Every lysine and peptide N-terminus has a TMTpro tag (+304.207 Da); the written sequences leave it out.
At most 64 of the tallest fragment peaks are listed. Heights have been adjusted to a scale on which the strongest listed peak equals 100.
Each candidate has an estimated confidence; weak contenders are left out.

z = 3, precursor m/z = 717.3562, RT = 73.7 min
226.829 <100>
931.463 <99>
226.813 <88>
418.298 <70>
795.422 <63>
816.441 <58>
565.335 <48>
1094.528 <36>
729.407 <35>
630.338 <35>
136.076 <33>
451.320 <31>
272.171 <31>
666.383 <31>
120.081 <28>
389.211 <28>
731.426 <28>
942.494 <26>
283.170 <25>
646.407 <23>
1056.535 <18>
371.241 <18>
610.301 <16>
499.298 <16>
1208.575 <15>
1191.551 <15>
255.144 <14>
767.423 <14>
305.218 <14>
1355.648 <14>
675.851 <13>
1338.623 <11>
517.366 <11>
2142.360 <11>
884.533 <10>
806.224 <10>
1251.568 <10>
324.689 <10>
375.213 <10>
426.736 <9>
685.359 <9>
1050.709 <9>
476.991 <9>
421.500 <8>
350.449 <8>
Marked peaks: 272.17 y2, 371.24 y3, 499.30 y4, 630.34 y5, 729.41 y6, 816.44 y7, 931.46 y8, 1094.53 y9, 1208.58 y10, 1355.65 y11, 418.30 b1, 565.34 b2, 666.38 b3, 795.42 b4, 942.49 b5, 1056.54 b6, 255.14 y2-NH3, 1191.55 y10-NH3, 1338.62 y11-NH3, 731.43 b4-CH4SO, 767.42 a4, 120.08 Imm-F, 136.08 Imm-Y
Ranked matches: {"LM(+15.99)TEFNYN(+0.98)SVMQVPR": "99%"}
Modified residues: oxidation on M2 and deamidation on N8; Elemental formula: C88[13C]7H149N21[15N]2O29S2; Calculated mass: 2149.0509 Da; Share of listed intensity explained: 62%; Bond coverage: 13 of 14; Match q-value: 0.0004; Neutral mass: 2149.047 Da

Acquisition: Digestion enzyme: trypsin. Instrument = Orbitrap Fusion Lumos.